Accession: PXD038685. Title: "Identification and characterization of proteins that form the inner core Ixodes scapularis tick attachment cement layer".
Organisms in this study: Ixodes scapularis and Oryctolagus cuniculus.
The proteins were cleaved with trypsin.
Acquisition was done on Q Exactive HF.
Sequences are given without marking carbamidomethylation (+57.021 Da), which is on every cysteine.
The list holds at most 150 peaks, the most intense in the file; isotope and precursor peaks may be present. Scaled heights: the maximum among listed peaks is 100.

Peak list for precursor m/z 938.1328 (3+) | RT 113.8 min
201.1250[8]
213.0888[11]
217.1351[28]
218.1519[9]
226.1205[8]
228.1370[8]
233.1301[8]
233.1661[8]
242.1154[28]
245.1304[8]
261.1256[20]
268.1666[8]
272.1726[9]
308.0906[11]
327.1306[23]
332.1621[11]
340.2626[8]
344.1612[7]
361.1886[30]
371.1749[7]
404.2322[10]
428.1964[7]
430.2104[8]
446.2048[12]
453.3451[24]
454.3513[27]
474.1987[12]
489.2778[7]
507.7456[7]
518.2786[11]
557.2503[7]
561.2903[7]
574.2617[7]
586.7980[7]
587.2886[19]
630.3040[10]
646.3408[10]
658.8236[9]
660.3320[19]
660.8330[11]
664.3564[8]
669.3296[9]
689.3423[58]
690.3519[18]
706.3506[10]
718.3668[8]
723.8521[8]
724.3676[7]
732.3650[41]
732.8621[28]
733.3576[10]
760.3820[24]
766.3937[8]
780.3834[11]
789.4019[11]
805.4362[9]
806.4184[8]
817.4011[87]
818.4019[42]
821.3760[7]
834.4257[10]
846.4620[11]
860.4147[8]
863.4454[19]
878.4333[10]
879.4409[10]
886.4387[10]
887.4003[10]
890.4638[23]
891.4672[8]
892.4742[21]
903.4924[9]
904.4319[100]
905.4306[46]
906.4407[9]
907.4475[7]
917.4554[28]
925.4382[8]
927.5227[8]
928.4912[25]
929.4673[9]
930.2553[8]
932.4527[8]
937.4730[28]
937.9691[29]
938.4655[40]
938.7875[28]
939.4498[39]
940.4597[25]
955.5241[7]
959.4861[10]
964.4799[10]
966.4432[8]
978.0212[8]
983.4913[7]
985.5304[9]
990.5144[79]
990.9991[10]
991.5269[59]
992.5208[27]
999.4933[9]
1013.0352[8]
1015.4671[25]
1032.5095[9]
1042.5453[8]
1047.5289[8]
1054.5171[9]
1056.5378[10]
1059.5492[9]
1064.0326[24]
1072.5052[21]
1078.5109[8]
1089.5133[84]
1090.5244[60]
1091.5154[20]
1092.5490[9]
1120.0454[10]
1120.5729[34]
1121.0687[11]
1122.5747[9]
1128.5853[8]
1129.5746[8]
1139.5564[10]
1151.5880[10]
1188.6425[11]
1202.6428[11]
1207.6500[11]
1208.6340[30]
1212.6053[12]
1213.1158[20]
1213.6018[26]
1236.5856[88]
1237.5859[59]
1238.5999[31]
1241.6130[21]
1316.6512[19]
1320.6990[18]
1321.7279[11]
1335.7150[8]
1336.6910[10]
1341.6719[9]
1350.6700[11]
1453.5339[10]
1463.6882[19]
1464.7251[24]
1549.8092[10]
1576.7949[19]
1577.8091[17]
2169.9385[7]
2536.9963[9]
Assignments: 218.1519 y2 +AK | 404.2322 y3 +W | 518.2786 y4 +N | 689.3423 y6 +GN | 760.3820 y7 +A | 817.4011 y8 +G | 904.4319 y9 +S | 1032.5095 y10 +Q | 1089.5133 y11 +G | 1236.5856 y12 +F | 1120.0454 y20++ | 1212.6053 y22++ +GQ | 242.1154 b3 +SGP | 446.2048 b5 +FG | 574.2617 b6 +Q | 834.4257 b8 +LF | 990.5144 b9 +R | 1316.6512 b12 +PDN | 658.8236 b12++ | 732.3650 b13++ +F | 1576.7949 b14 +I | 201.1250 y2-NH3 | 886.4387 y9-H2O | 887.4003 y9-NH3 | 1015.4671 y10-NH3 | 507.7456 y10-H2O++ | 1072.5052 y11-NH3 | 1054.5171 y19-H2O++ | 371.1749 b4-H2O | 428.1964 b5-H2O | 557.2503 b6-NH3 | 669.3296 b7-H2O | 723.8521 b13-NH3++ | 780.3834 b14-NH3++ | 1139.5564 b22-NH3++ | 932.4527 precursor-NH3+++ | 213.0888 PD internal | 217.1351 PF-CO internal | 245.1304 PF internal | 327.1306 PDN internal | 344.1612 QSGA internal | 430.2104 PFGQ internal | 474.1987 PDNF internal | 587.2886 PDNFI internal | 690.3519 y6 iso1 | 732.8621 b13++ iso1 | 733.3576 b13++ iso2 | 818.4019 y8 iso1 | 905.4306 y9 iso1 | 906.4407 y9 iso2 | 907.4475 y9 iso3 | 1090.5244 y11 iso1 | 1213.1158 y22++ iso1 | 1237.5859 y12 iso1 | 1238.5999 y12 iso2 | 1577.8091 b14 iso1
First choice: SGPFGQLFRPDNFIFGQSGAGNNWAK (99%)
Modified residues: none; Theoretical neutral mass: 2811.3517 Da; Intensity explained: 50%; Bond coverage: 18 of 25; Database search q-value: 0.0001; From protein: Tubulin beta chain (8026892, B7PA95); Position in protein: 78-103; Taxon: Ixodes scapularis; Residues the ladder does not order: S1-P3, L7-F8, P10-N12, G21-N22, A25-K26